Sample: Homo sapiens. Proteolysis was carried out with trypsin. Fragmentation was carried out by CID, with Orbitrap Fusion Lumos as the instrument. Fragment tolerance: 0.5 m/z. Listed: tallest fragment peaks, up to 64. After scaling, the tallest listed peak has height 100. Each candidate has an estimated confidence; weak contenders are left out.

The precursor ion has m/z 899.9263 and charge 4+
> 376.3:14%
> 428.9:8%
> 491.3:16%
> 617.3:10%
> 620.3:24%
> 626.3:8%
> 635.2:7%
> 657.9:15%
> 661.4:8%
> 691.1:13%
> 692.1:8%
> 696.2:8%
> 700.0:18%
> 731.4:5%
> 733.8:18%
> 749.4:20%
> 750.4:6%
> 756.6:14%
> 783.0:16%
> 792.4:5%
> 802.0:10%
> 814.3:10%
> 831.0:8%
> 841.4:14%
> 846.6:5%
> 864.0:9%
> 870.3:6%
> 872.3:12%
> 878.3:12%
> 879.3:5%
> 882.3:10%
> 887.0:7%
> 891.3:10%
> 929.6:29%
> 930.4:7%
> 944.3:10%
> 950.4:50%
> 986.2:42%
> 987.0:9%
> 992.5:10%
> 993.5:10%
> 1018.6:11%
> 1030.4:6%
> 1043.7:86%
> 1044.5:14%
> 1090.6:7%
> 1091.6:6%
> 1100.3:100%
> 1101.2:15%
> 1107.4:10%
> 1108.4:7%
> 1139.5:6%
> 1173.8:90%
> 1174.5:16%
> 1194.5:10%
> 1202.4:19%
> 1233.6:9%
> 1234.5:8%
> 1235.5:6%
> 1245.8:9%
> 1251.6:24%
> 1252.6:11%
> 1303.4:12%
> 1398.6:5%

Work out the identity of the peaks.
376.3 y1
428.9 b4^2
491.3 y2
620.3 y3
700.0 y10^2
731.4 y4-H2O
749.4 y4
750.4 y4 iso1
870.3 y13^2
878.3 y5
879.3 y5 iso1
929.6 b13^2
986.2 b14^2
992.5 y6
1043.7 b15^2
1100.3 b16^2
1107.4 y7
1108.4 y7 iso1
1173.8 b17^2
1194.5 y8
1202.4 b18^2
1233.6 y9-H2O
1245.8 b19^2
1251.6 y9
1252.6 y9 iso1
1303.4 b20^2
1398.6 y10

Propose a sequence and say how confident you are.
[+229.1629]-K[+229.1629]PATPAEDDEDDDIDLFGSDNEEEDK[+229.1629] (near certain, 99%)